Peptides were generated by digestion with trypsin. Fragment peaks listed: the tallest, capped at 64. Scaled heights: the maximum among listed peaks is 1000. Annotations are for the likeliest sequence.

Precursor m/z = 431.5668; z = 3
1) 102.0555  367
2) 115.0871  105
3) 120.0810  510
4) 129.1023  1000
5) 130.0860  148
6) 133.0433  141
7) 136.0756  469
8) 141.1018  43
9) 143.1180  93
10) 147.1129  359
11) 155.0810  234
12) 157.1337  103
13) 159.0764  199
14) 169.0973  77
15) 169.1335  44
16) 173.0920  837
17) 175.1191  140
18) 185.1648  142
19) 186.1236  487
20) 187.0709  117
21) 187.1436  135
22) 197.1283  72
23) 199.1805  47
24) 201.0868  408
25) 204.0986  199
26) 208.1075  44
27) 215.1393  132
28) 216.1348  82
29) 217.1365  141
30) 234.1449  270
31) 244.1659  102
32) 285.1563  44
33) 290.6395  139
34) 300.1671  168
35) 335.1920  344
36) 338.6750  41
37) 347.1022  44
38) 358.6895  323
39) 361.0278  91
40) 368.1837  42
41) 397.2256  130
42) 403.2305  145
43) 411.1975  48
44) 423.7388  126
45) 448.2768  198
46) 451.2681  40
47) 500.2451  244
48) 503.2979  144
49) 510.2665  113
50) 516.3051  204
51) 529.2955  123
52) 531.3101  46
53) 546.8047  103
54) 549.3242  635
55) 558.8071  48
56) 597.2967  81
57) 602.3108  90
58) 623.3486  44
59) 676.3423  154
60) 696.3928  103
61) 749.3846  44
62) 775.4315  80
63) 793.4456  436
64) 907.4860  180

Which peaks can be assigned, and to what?
147.1129,y1
234.1449,y2
335.1920,y3
448.2768,y4
549.3242,y5
696.3928,y6
793.4456,y7
397.2256,y7++
907.4860,y8
546.8047,y10++
201.0868,b2
500.2451,b5
597.2967,b6
129.1023,y1-H2O
130.0860,y1-NH3
216.1348,y2-H2O
531.3101,y5-H2O
775.4315,y7-H2O
290.6395,b6-NH3++
173.0920,a2
159.0764,internal-EG-CO
186.1236,internal-GK
187.0709,internal-EG
187.1436,internal-TL-CO
197.1283,internal-TL-H2O
215.1393,internal-TL
300.1671,internal-GKN
102.0555,E immonium
120.0810,F immonium

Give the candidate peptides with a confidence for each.
AEGKNPFTLTSK
Certainty: 99%

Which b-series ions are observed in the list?
b2, b5 and b6.

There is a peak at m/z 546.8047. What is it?
The m/z 546.8047 peak is y10++, meaning the last 10 residues (GKNPFTLTSK), charge 2+.

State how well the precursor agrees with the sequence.
theoretical_mz=431.5663; error=+1.0 ppm.